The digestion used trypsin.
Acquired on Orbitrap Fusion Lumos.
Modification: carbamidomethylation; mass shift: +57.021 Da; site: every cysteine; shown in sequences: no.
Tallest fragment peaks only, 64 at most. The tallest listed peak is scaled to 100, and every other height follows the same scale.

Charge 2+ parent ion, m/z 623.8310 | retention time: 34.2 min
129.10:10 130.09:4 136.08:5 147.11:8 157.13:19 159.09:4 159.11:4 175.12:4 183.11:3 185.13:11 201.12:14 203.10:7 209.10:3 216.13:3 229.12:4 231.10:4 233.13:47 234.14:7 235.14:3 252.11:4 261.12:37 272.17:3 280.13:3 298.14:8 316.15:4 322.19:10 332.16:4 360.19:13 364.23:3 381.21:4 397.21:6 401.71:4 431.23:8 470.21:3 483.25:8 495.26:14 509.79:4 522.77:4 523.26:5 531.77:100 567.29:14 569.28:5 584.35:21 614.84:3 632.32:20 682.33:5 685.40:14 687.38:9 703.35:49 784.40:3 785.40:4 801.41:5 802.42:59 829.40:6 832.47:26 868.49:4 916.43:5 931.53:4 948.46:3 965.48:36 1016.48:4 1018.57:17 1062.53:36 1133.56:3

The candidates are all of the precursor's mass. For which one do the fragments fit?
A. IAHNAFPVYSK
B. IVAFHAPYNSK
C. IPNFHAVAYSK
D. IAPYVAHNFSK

The peptide is IAPYVAHNFSK (D). The matched b and y ions number 9 for A, 4 for B, 5 for C and 14 for D.

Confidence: 0.99
Assignments: 147.11 (y1); 234.14 (y2); 381.21 (y3); 495.26 (y4); 632.32 (y5); 703.35 (y6); 802.42 (y7); 401.71 (y7²⁺); 965.48 (y8); 483.25 (y8²⁺); 1062.53 (y9); 531.77 (y9²⁺); 567.29 (y10²⁺); 185.13 (b2); 129.10 (y1-H2O); 130.09 (y1-NH3); 216.13 (y2-H2O); 784.40 (y7-H2O); 785.40 (y7-NH3); 948.46 (y8-NH3); 522.77 (y9-H2O²⁺); 523.26 (y9-NH3²⁺); 157.13 (a2); 209.10 (internal-AH); 233.13 (internal-PY-CO); 252.11 (internal-HN); 261.12 (internal-PY); 332.16 (internal-APY); 360.19 (internal-PYV); 431.23 (internal-APYV); 470.21 (internal-AHNF); 682.33 (internal-PYVAHN); 136.08 (imm. Y)